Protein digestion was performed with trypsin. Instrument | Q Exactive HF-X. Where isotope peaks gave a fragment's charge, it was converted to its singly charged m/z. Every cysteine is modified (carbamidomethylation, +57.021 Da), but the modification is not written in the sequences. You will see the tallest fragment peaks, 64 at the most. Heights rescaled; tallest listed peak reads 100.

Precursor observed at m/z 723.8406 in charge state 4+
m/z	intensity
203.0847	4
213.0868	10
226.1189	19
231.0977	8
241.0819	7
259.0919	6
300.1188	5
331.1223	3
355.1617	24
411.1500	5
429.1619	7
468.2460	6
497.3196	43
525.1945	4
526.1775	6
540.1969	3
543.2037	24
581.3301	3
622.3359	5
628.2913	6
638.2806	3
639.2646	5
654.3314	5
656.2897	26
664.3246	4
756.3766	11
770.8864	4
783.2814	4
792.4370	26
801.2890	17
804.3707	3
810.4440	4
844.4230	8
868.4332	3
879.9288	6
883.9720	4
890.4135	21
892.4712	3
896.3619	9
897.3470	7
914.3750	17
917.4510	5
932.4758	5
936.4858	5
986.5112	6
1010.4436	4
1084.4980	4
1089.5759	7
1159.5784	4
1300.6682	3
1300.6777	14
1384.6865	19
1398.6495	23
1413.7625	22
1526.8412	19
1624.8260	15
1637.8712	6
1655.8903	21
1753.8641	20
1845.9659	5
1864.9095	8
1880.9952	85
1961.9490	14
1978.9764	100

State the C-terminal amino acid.
It is lysine (K).

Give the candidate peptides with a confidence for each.
EEPDSENIPQELLSNLGHPES[Phospho]PPRK
Certainty: very high, 99%

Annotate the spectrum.
213.0868  internal PD
226.1189  internal PQ
231.0977  a2
241.0819  b2-18
259.0919  b2
300.1188  internal PDS
331.1223  internal SEN
355.1617  internal PQE
429.1619  internal EPDS
468.2460  internal IPQE
497.3196  y4
540.1969  b5-18
543.2037  internal PDSEN
581.3301  internal PQELL
656.2897  internal PDSENI
664.3246  y5
756.3766  y13(2+)
783.2814  b7-18
792.4370  y7-98
801.2890  b7
868.4332  y15-18(2+)
890.4135  y7
892.4712  y16-98(2+)
896.3619  b8-18
897.3470  b8-17
914.3750  b8
986.5112  y9-98
1010.4436  y8-17
1084.4980  y9
1159.5784  y20-17(2+)
1300.6777  y12-98
1398.6495  y12
1413.7625  y13-98
1526.8412  y14-98
1624.8260  y14
1655.8903  y15-98
1753.8641  y15
1864.9095  y16-17
1880.9952  y17-98
1961.9490  y17-17
1978.9764  y17

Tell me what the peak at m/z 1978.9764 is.
Identity of m/z 1978.9764: y17 - the last 17 residues (PQELLSNLGHPESPPRK), charge 1+.

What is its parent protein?
S-phase kinase-associated protein 2 (SKP2, Q13309), residues 44 to 68.

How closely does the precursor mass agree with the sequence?
That is an error of -0.2 ppm, since the calculated m/z is 723.8407.